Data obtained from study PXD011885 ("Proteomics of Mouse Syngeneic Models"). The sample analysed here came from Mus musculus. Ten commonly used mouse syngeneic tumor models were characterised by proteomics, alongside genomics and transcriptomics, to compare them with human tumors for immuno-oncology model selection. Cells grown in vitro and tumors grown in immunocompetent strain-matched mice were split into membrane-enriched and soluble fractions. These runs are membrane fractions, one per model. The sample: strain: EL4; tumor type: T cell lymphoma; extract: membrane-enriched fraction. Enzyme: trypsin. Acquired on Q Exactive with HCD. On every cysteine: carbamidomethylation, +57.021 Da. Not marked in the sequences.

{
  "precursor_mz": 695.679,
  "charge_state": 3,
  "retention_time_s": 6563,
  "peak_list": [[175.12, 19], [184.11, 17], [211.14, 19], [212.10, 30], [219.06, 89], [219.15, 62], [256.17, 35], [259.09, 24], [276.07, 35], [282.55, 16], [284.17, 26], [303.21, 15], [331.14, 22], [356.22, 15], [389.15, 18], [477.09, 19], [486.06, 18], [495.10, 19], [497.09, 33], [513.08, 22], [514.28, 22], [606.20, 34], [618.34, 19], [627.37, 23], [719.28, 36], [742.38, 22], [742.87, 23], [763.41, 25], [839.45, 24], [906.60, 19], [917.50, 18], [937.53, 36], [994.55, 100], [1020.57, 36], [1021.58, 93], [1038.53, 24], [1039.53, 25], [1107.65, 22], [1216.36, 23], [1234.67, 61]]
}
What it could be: {"CDICGIVCIGPNVLMVHK": "99%"}
Mods: only the fixed ones | Elemental formula: C88H149N25O25S4 | Explained intensity: 30% | Backbone bonds with an ion: 10 of 17 | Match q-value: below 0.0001 | Protein match: DNA-binding protein Ikaros (Ikzf1, Q03267) | Residues: 119-136 | Organism: Mus musculus | Neutral mass: 2084.015 Da | Order not fixed by the main ion series: C1-D2, C4-G5, V7-C8, P11-V13, M15-V16, H17-K18
Identified fragments: y(2) at 284.17 | y(4) at 514.28 | y(5) at 627.37 | y(8) at 937.53 | y(9) at 994.55 | y(10) at 1107.65 | b(2) at 276.07 | b(3) at 389.15 | b(5) at 606.20 | b(6) at 719.28 | internal ICG at 331.14